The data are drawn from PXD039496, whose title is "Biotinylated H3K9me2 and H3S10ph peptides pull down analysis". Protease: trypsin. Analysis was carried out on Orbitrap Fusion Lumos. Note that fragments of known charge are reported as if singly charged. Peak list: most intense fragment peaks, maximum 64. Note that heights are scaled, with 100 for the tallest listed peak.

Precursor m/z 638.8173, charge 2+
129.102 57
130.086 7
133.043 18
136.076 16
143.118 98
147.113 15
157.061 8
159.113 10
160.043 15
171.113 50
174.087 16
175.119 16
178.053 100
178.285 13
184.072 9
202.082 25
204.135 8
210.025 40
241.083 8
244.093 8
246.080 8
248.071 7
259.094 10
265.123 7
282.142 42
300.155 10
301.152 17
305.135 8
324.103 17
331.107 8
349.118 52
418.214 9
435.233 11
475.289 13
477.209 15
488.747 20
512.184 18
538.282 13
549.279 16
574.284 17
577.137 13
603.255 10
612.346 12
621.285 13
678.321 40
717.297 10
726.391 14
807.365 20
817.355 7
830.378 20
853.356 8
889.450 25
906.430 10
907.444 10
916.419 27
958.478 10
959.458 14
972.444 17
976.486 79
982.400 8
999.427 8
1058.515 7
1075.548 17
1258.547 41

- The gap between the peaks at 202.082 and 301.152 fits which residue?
  Measured gap 99.070 versus residue mass 99.068: a match to valine (V).

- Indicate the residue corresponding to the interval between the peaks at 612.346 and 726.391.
  The spacing of 114.045 matches asparagine (N), whose residue mass is 114.043.

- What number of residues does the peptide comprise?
  It has 11 residues.

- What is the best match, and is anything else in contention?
  NSVSYNHTNIK (0.99)

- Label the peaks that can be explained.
  129.102 -> y1-H2O, 130.086 -> y1-NH3, 136.076 -> immonium Y, 147.113 -> y1, 174.087 -> a2, 184.072 -> b2-H2O, 202.082 -> b2, 301.152 -> b3, 475.289 -> y4, 488.747 -> y8++, 538.282 -> y9++, 612.346 -> y5, 726.391 -> y6, 889.450 -> y7, 958.478 -> y8-H2O, 959.458 -> y8-NH3, 976.486 -> y8, 999.427 -> b9-H2O, 1075.548 -> y9

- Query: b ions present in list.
  b2 and b3.